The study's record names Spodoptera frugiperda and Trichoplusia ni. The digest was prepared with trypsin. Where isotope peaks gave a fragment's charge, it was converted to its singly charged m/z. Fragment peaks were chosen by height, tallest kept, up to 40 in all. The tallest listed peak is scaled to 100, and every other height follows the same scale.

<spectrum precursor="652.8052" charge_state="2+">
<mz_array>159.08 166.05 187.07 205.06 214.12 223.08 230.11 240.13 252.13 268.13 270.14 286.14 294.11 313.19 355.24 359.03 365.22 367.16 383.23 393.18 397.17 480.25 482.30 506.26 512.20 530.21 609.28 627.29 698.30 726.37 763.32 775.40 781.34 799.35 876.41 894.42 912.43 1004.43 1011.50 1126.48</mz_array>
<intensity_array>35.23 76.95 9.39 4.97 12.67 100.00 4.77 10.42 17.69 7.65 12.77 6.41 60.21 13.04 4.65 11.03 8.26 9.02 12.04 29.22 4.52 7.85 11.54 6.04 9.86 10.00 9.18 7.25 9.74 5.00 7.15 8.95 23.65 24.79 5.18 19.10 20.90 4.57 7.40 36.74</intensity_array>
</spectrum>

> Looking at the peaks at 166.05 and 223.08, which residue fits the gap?
The spacing comes out at 57.03. That corresponds to glycine (G), residue mass 57.02.

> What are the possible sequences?
EGVEDPATIVAGM(ox) (0.99)

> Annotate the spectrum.
166.05 y1; 223.08 y2; 294.11 y3; 393.18 y4; 506.26 y5; 775.40 y8; 187.07 b2; 286.14 b3; 530.21 b5; 698.30 b7; 799.35 b8; 912.43 b9; 1011.50 b10; 205.06 y2-H2O; 230.11 y3-CH4SO; 268.13 b3-H2O; 397.17 b4-H2O; 512.20 b5-H2O; 781.34 b8-H2O; 894.42 b9-H2O; 159.08 a2; 252.13 internal-PAT-H2O; 270.14 internal-PAT; 383.23 internal-PATI; 482.30 internal-PATIV

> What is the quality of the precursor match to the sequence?
m/z calculated: 652.8056. Resulting error: -0.6 ppm.